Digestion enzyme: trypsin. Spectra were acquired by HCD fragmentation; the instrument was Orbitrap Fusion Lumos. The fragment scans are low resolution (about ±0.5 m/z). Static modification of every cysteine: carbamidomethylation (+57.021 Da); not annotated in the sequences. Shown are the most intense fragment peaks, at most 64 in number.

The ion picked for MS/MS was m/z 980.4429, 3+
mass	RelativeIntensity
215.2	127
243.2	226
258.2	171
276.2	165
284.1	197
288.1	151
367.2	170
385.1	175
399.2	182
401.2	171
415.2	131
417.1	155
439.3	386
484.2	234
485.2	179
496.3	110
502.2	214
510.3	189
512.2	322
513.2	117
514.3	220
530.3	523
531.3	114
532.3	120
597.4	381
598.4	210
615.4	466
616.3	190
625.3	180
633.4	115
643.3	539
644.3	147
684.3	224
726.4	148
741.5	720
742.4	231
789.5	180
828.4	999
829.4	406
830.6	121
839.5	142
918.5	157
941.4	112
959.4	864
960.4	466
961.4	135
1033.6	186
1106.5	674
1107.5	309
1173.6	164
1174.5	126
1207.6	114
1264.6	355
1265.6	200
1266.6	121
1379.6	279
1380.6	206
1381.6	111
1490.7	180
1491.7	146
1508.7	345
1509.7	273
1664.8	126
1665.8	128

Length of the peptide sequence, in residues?
28 residues long.

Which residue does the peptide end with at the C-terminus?
Lysine, i.e. K.

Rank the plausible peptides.
LEGDDIPVSTFTGVEDGTFMSGSSAYEK (0.99)

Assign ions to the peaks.
215.2 -> a2, 243.2 -> b2, 258.2 -> y2-H2O, 276.2 -> y2, 415.2 -> b4, 439.3 -> y3, 502.2 -> a5, 510.3 -> y4, 512.2 -> b5-H2O, 513.2 -> b5-H2O M+1, 514.3 -> b10^2, 530.3 -> b5, 531.3 -> b5 M+1, 597.4 -> y5, 615.4 -> a6, 625.3 -> b6-H2O, 643.3 -> b6, 644.3 -> b6 M+1, 684.3 -> y6, 741.5 -> y7, 742.4 -> y7 M+1, 828.4 -> y8, 829.4 -> y8 M+1, 839.5 -> b8, 941.4 -> y9-H2O, 959.4 -> y9, 960.4 -> y9 M+1, 1106.5 -> y10, 1107.5 -> y10 M+1, 1207.6 -> y11, 1264.6 -> y12, 1265.6 -> y12 M+1, 1379.6 -> y13, 1380.6 -> y13 M+1, 1490.7 -> y14-H2O, 1491.7 -> y14-H2O M+1, 1508.7 -> y14, 1509.7 -> y14 M+1, 1664.8 -> y16, 1665.8 -> y16 M+1

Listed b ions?
b2, b4, b5, b6, b8 and b10.

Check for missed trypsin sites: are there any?
Missed cleavages: none.

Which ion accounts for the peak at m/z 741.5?
The signal at m/z 741.5 corresponds to y7, namely the last 7 residues (GSSAYEK), charge 1+.

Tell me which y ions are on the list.
y2, y3, y4, y5, y6, y7, y8, y9, y10, y11, y12, y13, y14 and y16.